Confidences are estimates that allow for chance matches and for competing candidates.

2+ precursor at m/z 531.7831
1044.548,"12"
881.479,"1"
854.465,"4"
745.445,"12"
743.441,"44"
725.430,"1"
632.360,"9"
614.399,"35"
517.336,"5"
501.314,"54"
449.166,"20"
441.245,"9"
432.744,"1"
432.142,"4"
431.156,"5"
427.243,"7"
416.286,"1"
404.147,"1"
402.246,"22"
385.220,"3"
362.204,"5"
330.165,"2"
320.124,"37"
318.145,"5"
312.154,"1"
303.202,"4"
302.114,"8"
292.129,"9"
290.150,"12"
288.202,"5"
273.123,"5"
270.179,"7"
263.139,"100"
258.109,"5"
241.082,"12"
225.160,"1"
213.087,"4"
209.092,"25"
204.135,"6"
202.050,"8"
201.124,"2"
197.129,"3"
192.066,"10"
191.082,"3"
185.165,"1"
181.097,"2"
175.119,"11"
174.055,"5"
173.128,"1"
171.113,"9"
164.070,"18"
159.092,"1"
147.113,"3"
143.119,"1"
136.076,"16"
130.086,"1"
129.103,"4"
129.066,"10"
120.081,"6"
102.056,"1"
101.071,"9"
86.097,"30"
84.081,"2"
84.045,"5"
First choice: (fo)-YQEIVNIR [0.80]; alternatively other [0.20]
Observed mass: 1061.552 Da
What each peak is: 84.05 [imm E-H2O], 86.10 [imm L/I], 101.07 [imm Q], 102.06 [imm E], 136.08 [imm Y], 164.07 [a1+], 175.12 [y1+], 192.07 [b1+], 258.11 [internal QE], 288.20 [y2+], 292.13 [a2+], 302.11 [b2-H2O+], 320.12 [b2+], 385.22 [y3-NH3+], 402.25 [y3+], 427.24 [y7-H2O++], 431.16 [b3-H2O+], 432.14 [b3-NH3+], 449.17 [b3+], 501.31 [y4+], 614.40 [y5+], 725.43 [y6-H2O+], 743.44 [y6+], 854.47 [y7-NH3+]

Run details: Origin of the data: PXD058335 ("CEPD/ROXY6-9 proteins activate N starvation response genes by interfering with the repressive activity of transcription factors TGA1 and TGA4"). The sample was prepared from Arabidopsis thaliana. Proximity labeling (TurboID) was used to identify proteins near the glutaredoxin-like protein ROXY9/CEPD in Arabidopsis roots, to understand how CEPDs activate nitrogen starvation response genes through TGA1/TGA4 transcription factors. Roots from UBQ10:HA2-TurboID-ROXY9 lines (cepd quadruple mutant background) and a UBQ10:HA2-TurboID control line, grown under full-nutrition or full-to-low nitrogen transfer regimes, were biotin-labeled in 4 independent experiments. Conditions of this sample: strain: Col-0; material: root; treatment: biotin 150 µM, 1 h; extract: streptavidin pull-down of biotinylated proteins. Enzyme used for proteolysis: trypsin. Acquisition was done on Q Exactive HF. These are deconvoluted peaks, so an ion of higher charge, the precursor included, can appear at its 1+ m/z.